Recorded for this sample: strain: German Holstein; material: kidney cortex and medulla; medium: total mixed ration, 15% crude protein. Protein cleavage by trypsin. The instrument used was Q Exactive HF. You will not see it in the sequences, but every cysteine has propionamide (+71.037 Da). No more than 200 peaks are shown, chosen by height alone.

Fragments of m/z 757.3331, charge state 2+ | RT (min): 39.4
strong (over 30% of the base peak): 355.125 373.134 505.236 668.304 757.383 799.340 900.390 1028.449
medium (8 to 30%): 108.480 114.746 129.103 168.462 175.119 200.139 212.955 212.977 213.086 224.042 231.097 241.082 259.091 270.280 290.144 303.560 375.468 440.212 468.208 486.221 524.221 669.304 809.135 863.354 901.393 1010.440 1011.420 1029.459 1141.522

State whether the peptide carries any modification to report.
Modifications to report: none.

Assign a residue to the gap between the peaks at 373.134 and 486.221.
Spacing 113.087 -> leucine or isoleucine (L/I), residue mass 113.084.

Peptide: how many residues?
Number of residues: 12.

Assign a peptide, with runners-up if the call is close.
EENLQTMYSQDR
How sure: 0.99

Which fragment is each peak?
y1 175.12, a2 231.10, b2-18 241.08, b2 259.09, y2 290.14, b3-18 355.13, b3 373.13, b4-18 468.21, b4 486.22, y4 505.24, y5 668.30, y5 isotope 669.30, y6 799.34, y7 900.39, y7 isotope 901.39, y8-18 1010.44, y8-17 1011.42, y8 1028.45, y8 isotope 1029.46, y9 1141.52

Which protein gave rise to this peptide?
Small ribosomal subunit protein mS22 (MRPS22, P82649), residues 211 to 222.

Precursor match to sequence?
m/z calculated: 757.3330. Resulting error: +0.1 ppm.